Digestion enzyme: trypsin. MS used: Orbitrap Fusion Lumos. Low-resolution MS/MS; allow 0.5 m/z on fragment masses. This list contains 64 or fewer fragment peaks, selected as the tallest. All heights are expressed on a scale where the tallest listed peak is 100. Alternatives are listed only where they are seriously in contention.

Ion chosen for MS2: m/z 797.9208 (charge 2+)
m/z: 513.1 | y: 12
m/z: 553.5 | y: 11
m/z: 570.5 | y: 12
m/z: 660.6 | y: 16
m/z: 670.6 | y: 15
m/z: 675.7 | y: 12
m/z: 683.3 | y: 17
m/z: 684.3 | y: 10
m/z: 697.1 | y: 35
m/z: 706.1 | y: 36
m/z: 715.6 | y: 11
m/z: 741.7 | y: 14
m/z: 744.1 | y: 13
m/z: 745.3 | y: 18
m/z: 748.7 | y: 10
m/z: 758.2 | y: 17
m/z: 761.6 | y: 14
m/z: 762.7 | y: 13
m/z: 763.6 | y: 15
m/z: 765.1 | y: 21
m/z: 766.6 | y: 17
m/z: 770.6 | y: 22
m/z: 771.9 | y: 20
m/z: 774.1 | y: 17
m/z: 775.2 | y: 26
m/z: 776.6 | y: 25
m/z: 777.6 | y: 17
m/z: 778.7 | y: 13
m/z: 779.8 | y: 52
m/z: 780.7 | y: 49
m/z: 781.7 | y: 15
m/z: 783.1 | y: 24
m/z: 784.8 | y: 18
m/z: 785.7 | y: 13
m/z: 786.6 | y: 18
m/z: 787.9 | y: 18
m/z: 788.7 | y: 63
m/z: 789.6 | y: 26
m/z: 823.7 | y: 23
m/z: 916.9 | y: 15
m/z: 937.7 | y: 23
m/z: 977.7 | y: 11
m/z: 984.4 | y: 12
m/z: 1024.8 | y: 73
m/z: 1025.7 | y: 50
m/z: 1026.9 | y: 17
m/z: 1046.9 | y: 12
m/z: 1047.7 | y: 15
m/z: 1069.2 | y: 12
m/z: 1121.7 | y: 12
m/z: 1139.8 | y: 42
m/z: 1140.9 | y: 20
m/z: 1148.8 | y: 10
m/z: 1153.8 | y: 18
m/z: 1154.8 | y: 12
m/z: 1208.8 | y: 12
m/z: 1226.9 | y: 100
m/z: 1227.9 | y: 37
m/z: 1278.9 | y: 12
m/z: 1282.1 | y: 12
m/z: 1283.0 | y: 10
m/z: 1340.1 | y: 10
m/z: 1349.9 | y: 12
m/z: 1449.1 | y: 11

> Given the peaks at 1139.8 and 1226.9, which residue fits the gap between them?
Observed 87.1, residue mass 87.0, matched to serine (S).

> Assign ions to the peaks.
y6 at 660.6; y7 +Y at 823.7; y8 +N at 937.7; y9 +S at 1024.8; y9(2+) at 513.1; y10 +D at 1139.8; y10(2+) at 570.5; y11 +S at 1226.9; y12(2+) +L at 670.6; y13(2+) +A at 706.1; y14(2+) +A at 741.7; b12 at 1278.9; b13 +A at 1349.9; b14 +V at 1449.1; y11-H2O at 1208.8; y13-H2O(2+) at 697.1; b6-H2O at 553.5; parent-H2O(2+) at 788.7; y9 iso1 at 1025.7; y10 iso1 at 1140.9; y11 iso1 at 1227.9

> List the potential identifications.
LAALSDSNYTELAVK (prob. 99%)

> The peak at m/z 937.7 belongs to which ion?
That's y8 at m/z 937.7, in other words the last 8 residues (NYTELAVK), charge 1+.